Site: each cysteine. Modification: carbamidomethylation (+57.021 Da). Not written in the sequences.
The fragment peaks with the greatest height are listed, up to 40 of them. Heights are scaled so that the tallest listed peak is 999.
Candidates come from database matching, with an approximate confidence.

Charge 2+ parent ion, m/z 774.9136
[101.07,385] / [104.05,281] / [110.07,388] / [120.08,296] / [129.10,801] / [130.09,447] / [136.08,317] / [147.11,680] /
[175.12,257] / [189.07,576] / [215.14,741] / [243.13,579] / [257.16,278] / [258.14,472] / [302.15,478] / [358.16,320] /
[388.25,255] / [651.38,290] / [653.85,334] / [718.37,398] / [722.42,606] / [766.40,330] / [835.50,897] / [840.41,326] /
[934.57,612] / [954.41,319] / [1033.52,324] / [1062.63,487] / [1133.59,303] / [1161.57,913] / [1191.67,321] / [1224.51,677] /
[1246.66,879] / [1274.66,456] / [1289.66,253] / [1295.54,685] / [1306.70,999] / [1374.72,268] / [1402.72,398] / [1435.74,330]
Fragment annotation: no ion series assigned
Best match: no peptide assigned

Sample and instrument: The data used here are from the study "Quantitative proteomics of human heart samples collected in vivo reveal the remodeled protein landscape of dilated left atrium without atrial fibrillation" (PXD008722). The sample was taken from Homo sapiens. The sample: material: right atrium biopsy; clinical group: mitral valve regurgitation; fraction: 3. Digest: trypsin. The mass spectrometer used was Q Exactive, with HCD as the fragmentation method.